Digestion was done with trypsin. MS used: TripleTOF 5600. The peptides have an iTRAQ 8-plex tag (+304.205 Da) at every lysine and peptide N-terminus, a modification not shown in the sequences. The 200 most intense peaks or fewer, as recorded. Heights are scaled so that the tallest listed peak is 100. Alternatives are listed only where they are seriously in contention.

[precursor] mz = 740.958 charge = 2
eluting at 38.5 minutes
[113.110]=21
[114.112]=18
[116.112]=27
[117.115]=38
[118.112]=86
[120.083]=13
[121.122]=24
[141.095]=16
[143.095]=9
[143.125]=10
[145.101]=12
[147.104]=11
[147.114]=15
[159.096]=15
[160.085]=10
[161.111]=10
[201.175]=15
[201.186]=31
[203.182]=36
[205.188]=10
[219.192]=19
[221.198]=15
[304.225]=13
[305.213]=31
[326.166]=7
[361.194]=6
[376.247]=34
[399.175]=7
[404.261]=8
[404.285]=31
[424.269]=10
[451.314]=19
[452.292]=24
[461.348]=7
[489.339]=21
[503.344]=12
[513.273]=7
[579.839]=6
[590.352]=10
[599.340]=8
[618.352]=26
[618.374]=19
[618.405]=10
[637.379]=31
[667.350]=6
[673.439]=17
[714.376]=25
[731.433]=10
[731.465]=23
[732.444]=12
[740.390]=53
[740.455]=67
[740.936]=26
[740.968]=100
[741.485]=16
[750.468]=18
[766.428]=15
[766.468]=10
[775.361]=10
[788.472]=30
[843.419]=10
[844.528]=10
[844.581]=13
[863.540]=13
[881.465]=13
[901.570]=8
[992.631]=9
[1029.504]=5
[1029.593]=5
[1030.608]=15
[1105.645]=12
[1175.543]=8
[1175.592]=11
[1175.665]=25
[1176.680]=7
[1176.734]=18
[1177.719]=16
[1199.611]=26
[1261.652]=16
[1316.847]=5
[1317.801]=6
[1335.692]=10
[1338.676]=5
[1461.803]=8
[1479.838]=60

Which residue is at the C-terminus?
Lysine, symbol K.

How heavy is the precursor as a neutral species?
Taking the proton mass 1.00728 off the m/z and then multiplying by 2 gives 1479.901 Da.

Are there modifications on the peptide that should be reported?
The answer is no.

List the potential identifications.
ALELLGEK, probability 0.99

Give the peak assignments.
ion	m/z
precursor++	740.968
reporter	118.112
reporter	117.115
b1	376.247
y3	637.379
intact tag	305.213
reporter	116.112
reporter	121.122
b4	731.465
reporter	113.110
b2	489.339
y1	451.314
b3	618.374
reporter	114.112
y4	750.468
b7	1030.608
y5	863.540
precursor-NH3++	732.444
y7	1105.645
b5	844.528
y6	992.631
b6	901.570
a2	461.348

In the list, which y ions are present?
y1, y3, y4, y5, y6 and y7.

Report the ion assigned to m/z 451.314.
m/z 451.314 corresponds to y1, i.e. the last residue (K), charge 1+.

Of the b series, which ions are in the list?
b1, b2, b3, b4, b5, b6 and b7.

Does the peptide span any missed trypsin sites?
None.